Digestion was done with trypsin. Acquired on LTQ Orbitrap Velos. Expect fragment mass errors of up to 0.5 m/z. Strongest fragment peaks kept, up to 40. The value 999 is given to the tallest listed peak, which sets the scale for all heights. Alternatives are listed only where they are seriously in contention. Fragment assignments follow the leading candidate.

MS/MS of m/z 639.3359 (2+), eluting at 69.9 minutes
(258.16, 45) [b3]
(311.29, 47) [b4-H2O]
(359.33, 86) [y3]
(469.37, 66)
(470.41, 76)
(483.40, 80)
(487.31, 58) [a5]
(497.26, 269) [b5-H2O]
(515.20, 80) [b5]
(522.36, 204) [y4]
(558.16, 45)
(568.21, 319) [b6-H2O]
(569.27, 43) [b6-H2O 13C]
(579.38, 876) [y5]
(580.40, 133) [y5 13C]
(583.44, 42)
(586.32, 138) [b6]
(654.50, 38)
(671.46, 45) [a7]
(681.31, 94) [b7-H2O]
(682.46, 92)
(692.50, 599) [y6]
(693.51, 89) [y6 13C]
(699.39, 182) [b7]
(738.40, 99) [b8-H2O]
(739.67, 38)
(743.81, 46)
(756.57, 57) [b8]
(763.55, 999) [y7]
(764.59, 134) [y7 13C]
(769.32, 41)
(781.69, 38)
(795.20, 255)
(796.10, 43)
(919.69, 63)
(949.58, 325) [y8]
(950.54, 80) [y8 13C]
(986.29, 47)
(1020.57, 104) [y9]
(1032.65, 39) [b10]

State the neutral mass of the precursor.
1276.657 Da, which is the difference m/z − 1.00728 multiplied by 2.

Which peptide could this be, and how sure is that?
EGAAWALGYIAR
Match confidence: very strong

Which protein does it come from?
Sperm associated antigen 6 (SPAG6, A0A8V0XJ10), residues 161 to 172.

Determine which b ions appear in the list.
b3, b5, b6, b7, b8 and b10.

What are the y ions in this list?
y3, y4, y5, y6, y7, y8 and y9.